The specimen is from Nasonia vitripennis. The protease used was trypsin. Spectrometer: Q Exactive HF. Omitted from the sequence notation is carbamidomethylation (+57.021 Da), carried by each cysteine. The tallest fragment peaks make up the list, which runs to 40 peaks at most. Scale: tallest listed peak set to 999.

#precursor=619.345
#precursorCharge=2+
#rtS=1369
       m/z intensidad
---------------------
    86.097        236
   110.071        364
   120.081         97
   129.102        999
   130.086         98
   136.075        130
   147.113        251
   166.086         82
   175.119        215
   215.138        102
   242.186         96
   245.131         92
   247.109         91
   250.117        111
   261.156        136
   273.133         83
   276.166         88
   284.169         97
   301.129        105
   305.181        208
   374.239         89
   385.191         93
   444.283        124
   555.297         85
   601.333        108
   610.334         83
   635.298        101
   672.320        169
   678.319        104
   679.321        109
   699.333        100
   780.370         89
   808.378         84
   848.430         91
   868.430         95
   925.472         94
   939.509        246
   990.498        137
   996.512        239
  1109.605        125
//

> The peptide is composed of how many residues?
12 residues.

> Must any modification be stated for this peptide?
No.

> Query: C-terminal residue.
It is lysine (K).

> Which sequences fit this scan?
KLAADALEAAHK
Reliability: 0.90

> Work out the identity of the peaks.
m/z 86.097: Imm-L/I
m/z 110.071: Imm-H
m/z 129.102: y1-H2O
m/z 130.086: y1-NH3
m/z 147.113: y1
m/z 242.186: b2
m/z 284.169: y2
m/z 555.297: y5
m/z 925.472: y9
m/z 996.512: y10
m/z 1109.605: y11

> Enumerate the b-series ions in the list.
b2.

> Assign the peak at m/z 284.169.
m/z 284.169 is identified as y2, representing the last 2 residues (HK), charge 1+.

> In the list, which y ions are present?
y1, y2, y5, y9, y10 and y11.